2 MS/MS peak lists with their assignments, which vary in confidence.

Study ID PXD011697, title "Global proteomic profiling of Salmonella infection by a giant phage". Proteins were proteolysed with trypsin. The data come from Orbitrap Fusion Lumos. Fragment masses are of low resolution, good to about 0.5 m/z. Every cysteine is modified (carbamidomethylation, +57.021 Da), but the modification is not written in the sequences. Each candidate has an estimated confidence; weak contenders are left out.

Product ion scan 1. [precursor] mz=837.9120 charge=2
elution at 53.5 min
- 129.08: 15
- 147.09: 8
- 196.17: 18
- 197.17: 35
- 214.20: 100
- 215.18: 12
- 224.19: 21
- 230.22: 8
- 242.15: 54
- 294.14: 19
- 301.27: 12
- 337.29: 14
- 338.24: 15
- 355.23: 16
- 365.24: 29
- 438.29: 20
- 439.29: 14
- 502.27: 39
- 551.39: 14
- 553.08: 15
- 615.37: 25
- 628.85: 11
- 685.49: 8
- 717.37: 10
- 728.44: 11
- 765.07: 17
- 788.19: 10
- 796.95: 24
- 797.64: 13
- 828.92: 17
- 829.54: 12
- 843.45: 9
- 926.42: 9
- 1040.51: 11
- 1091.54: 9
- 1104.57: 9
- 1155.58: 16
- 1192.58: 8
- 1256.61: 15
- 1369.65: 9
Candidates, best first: {"QLLTDNM[Oxidation]DILHAM[Oxidation]K": "low, 50%", "QILTDNM[Oxidation]DILHAM[Oxidation]K": "low, 50%"}
These differ only by I and L, which have the same mass.
Measured neutral mass: 1673.809 Da
Identified fragments for the leading candidate: 129.08 [y1-H2O], 147.09 [y1], 214.20 [a2], 224.19 [b2-H2O], 242.15 [b2], 294.14 [y2], 337.29 [b3-H2O], 338.24 [b3-NH3], 355.23 [b3], 365.24 [y3], 438.29 [b4-H2O], 502.27 [y4], 615.37 [y5], 685.49 [b6], 717.37 [y12++], 728.44 [y6], 765.07 [b13++ or y13-H2O++], 828.92 [precursor-H2O++], 843.45 [y7], 1104.57 [y9], 1155.58 [b10-H2O]

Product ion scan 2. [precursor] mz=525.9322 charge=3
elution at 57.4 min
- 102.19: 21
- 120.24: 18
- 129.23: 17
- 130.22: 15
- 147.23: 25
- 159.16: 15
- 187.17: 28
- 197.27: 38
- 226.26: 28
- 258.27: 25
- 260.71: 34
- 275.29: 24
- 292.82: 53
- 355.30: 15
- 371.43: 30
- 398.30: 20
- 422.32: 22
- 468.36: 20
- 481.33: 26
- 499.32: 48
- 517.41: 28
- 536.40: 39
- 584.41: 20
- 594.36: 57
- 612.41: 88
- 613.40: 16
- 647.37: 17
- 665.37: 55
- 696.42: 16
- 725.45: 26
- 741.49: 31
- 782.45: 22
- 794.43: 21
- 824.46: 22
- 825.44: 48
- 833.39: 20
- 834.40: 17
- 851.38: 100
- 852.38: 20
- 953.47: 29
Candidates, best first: {"M[Oxidation]IHTLLGEENFQK": "low, 50%", "M[Oxidation]LHTLLGEENFQK": "low, 50%"}
These differ only by I and L, which have the same mass.
Measured neutral mass: 1574.775 Da
Identified fragments for the leading candidate: 120.24 [imm F], 147.23 [y1], 258.27 [y2-NH3], 275.29 [y2], 422.32 [y3], 481.33 [b4-H2O], 499.32 [b4], 536.40 [y4], 584.41 [a5], 594.36 [b5-H2O], 612.41 [b5], 613.40 [b5 iso1], 647.37 [y5-H2O], 665.37 [y5], 725.45 [b6], 782.45 [b7], 794.43 [y6], 851.38 [y7], 852.38 [y7 iso1]